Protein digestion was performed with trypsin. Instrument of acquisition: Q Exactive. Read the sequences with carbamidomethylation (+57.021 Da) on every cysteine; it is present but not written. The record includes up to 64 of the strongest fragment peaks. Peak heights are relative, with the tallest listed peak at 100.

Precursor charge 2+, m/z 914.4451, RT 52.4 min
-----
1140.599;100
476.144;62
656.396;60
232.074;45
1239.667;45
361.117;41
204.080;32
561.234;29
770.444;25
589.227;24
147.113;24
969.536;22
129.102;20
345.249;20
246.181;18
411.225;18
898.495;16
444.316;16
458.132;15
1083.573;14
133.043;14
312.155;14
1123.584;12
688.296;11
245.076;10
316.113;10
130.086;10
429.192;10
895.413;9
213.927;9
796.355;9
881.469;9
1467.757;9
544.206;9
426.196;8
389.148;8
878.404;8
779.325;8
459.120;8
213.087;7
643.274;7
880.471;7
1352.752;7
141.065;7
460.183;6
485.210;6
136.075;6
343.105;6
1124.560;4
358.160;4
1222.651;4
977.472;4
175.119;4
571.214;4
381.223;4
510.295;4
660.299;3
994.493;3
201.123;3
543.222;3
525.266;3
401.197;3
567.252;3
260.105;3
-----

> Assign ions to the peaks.
147.11 (y1); 246.18 (y2); 345.25 (y3); 444.32 (y4); 656.40 (y6); 770.44 (y7); 898.50 (y8); 969.54 (y9); 1083.57 (y10); 1140.60 (y11); 1239.67 (y12); 1352.75 (y13); 232.07 (b2); 361.12 (b3); 476.14 (b4); 589.23 (b5); 688.30 (b6); 129.10 (y1-H2O); 130.09 (y1-NH3); 881.47 (y8-NH3); 1222.65 (y12-NH3); 343.11 (b3-H2O); 458.13 (b4-H2O); 571.21 (b5-H2O); 133.04 (a1); 204.08 (a2); 561.23 (a5); 660.30 (a6); 213.09 (int. PD); 245.08 (int. ED); 312.16 (int. PDV); 316.11 (int. AED); 358.16 (int. EDL); 411.23 (int. PDVV); 426.20 (int. NPDV); 510.30 (int. PDVVV)

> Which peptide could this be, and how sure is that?
CAEDLVGNAQNPDVVVK
Reliability: 99%